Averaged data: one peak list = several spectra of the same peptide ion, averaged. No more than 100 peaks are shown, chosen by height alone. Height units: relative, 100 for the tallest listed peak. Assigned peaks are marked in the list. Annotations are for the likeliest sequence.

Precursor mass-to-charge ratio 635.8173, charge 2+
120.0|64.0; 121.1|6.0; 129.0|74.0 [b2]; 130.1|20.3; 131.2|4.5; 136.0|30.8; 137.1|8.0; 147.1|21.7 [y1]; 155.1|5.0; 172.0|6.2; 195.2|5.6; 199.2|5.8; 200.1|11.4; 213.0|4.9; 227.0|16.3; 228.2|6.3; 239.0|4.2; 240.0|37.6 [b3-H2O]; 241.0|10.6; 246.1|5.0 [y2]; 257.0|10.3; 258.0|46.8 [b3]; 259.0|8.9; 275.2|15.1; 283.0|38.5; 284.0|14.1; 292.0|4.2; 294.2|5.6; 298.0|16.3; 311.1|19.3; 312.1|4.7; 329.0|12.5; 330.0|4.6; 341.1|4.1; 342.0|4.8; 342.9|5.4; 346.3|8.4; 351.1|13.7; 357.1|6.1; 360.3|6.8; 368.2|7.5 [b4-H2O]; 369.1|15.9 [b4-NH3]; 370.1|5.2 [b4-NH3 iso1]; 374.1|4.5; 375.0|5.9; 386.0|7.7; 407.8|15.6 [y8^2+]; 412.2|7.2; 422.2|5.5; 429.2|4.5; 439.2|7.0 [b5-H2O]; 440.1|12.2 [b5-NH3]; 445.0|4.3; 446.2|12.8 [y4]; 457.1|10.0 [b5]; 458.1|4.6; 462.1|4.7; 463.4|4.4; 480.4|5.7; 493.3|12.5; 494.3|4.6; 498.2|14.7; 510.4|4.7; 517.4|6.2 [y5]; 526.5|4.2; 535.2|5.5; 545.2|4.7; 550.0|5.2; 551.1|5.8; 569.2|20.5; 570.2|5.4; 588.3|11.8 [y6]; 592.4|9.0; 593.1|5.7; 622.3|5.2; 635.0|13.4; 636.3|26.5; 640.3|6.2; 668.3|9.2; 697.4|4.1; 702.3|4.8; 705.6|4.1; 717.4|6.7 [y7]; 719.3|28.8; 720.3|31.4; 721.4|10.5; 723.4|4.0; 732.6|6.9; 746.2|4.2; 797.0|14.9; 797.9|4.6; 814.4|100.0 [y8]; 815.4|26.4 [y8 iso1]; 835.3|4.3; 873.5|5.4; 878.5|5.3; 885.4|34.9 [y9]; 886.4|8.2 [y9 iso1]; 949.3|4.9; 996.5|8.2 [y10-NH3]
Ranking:
#1 GAEQAPEAAAEVK - 99%
Modifications: none
Intensity explained: 38%
Bond coverage: 10 of 12
Residues whose order the peaks leave open: G1-A2, A10-E11

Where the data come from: Sampled organism(s): Zea mays. Fragmentation type: HCD. Fragment masses are of low resolution, good to about 0.5 m/z.